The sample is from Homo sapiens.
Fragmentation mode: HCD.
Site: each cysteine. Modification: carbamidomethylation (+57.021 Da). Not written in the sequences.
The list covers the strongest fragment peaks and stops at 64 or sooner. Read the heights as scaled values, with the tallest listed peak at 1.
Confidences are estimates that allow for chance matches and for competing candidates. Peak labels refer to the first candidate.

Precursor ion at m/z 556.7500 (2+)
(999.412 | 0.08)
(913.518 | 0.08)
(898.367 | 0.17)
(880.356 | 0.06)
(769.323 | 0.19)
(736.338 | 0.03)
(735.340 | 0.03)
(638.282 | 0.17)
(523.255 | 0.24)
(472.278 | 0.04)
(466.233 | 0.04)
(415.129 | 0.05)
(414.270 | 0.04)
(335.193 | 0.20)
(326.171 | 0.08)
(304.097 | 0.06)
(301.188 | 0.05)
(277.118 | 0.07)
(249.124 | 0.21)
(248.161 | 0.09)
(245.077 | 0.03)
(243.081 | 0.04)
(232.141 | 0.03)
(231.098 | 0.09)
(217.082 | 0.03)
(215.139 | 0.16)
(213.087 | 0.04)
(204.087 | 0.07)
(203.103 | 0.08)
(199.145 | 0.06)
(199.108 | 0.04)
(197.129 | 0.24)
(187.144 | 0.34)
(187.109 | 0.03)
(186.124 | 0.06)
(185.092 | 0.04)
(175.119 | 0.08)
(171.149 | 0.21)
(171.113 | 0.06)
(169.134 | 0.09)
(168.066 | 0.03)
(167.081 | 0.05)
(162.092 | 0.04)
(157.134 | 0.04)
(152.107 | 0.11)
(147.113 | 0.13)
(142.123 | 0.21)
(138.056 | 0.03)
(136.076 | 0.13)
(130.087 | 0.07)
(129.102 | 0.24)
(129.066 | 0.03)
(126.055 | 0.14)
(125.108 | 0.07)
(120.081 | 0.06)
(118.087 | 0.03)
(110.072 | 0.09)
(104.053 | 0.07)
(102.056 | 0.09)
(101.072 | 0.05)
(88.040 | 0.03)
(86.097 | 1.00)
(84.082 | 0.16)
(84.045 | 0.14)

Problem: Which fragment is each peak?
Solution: y1 +K (147.113), y2 +T (248.161), y3 +S (335.193), y4 +M (466.233), y5 +G (523.255), y6 +D (638.282), y7 +M (769.323), y8 +E (898.367), y9 +T (999.412), b2 +LT (215.139), y1-H2O (129.102), y1-NH3 (130.087), y8-H2O (880.356), b2-H2O (197.129), b3-H2O (326.171), a2 (187.144), int. TE-CO (203.103), int. TE-H2O (213.087), int. TE (231.098), int. MDG (304.097), imm E-H2O (84.045), imm K-NH3 (84.082), imm L/I (86.097), imm D (88.040), imm E (102.056), imm M (104.053)

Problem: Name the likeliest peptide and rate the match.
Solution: LTEMDGMSTK [0.99]

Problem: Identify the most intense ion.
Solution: The ion at m/z 86.097 is imm L/I, corresponding to the immonium ion of leucine or isoleucine.

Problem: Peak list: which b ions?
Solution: b2.